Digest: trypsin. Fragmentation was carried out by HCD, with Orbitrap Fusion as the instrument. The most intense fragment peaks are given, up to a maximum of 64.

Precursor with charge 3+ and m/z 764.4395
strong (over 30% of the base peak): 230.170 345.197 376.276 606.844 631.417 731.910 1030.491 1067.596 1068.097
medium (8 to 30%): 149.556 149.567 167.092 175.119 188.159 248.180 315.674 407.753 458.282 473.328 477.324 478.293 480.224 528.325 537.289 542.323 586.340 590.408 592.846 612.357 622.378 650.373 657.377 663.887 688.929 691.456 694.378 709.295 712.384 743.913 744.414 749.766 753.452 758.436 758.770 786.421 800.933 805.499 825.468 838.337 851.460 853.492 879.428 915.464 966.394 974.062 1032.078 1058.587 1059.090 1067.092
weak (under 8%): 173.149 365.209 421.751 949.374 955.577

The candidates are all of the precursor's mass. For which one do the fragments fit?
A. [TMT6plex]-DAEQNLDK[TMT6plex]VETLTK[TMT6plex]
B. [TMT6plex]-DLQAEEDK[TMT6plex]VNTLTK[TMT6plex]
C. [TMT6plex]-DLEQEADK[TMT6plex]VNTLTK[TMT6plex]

Option: B; peptide: [TMT6plex]-DLQAEEDK[TMT6plex]VNTLTK[TMT6plex].

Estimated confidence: 99%
Fragment annotation: 230.17 tag ion; 345.20 b1; 376.28 y1; 458.28 b2; 477.32 y2; 586.34 b3; 590.41 y3; 631.42 y7²⁺; 657.38 b4; 688.93 y8²⁺; 691.46 y4; 694.38 b8²⁺; 743.91 b9²⁺; 744.41 b9²⁺+i; 753.45 y9²⁺; 758.44 precursor-H2O³⁺; 758.77 precursor-NH3³⁺; 786.42 b5; 800.93 b10²⁺; 805.50 y5; 851.46 b11²⁺; 853.49 y11²⁺; 915.46 b6; 974.06 y13²⁺; 1030.49 b7